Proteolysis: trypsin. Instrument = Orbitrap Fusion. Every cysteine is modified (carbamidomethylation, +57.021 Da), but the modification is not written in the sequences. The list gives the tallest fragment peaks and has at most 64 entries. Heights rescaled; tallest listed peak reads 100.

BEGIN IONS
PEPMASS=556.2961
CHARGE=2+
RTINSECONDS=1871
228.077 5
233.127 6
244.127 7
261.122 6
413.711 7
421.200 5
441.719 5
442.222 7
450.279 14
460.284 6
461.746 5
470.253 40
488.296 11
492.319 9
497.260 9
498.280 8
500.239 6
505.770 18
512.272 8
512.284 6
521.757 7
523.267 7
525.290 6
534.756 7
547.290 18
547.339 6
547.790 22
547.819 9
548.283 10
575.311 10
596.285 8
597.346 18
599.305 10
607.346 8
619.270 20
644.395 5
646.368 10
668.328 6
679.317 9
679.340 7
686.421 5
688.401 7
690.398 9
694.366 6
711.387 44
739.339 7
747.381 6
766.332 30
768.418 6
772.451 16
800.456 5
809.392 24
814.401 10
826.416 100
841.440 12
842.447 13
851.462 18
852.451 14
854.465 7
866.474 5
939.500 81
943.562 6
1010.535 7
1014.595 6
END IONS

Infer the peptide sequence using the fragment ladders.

The neutral mass calculated from the precursor m/z 556.2961 and charge 2+ is 1110.578 Da.

y ladder, starting at 19.018 for water plus a proton, read from the C-terminus:
y? 450.279: +431.261 = residues left unassigned
y? 597.346: +147.067 = F
y? 711.387: +114.041 = N
y? 826.416: +115.029 = D
y? 939.500: +113.084 = L/I
y? 1010.535: +71.035 = A
From the end of the y ladder to the whole peptide (MH+): 101.05 = T

Reading, N- to C-terminus: TALDNF(431.261 Da) (unresolved stretches are given as masses). Read L as L or I.

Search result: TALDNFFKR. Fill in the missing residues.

431.261 Da is FKR, whose residues add up to 431.264.
The whole peptide comes to 1110.582 Da, against 1110.578 measured.

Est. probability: 99%
Annotated peaks:
413.711 → y_6(2+)
450.279 → y_3
470.253 → y_7(2+)
497.260 → y_8-NH3(2+)
505.770 → y_8(2+)
547.290 → prec-H2O(2+)
547.790 → prec-H2O(2+) isotope
597.346 → y_4
694.366 → y_5-NH3
711.387 → y_5
826.416 → y_6
939.500 → y_7
1010.535 → y_8